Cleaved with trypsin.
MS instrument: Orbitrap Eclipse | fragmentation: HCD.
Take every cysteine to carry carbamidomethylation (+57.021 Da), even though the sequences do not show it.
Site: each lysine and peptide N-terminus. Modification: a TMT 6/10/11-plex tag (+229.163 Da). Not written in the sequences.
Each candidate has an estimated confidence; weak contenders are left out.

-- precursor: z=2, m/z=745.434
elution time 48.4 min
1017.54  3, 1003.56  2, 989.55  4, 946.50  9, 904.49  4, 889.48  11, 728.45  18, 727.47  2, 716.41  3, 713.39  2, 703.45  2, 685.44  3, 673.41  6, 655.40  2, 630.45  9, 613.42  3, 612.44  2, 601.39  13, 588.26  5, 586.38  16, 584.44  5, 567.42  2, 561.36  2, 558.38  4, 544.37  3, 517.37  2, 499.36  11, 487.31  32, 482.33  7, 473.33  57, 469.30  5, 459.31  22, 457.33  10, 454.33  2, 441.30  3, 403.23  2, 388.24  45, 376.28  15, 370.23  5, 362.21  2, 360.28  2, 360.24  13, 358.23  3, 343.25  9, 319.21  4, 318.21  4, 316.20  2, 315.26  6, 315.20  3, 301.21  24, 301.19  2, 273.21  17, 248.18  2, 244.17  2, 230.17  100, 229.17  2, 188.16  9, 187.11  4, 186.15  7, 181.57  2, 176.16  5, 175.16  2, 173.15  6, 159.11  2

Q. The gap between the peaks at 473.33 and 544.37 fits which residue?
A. A residue mass of 71.04, that of alanine (A), matches the observed gap of 71.04.

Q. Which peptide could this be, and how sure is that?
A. ASVVSTDGAPK
Confidence in the match: high, 99%

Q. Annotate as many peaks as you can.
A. {"internal SV-CO": 159.11, "internal SV": 187.11, "cleaved tag": 230.17, "a1": 273.21, "b1": 301.21, "a2": 360.24, "b2-H2O": 370.23, "y1": 376.28, "b2": 388.24, "a3": 459.31, "b3-H2O": 469.30, "y2": 473.33, "b3": 487.31, "y3": 544.37, "a4": 558.38, "b4": 586.38, "y4": 601.39, "b5-H2O": 655.40, "b5": 673.41, "y5": 716.41, "b7": 889.48, "y7": 904.49, "b8": 946.50, "a9": 989.55, "y8": 1003.56, "b9": 1017.54}

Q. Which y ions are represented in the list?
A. y1, y2, y3, y4, y5, y7 and y8.

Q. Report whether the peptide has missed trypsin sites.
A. No, none.

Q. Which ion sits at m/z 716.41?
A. m/z: 716.41 | Ion: y5 | Description: the last 5 residues (DGAPK), charge 1+

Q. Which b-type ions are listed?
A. b1, b2, b3, b4, b5, b7, b8 and b9.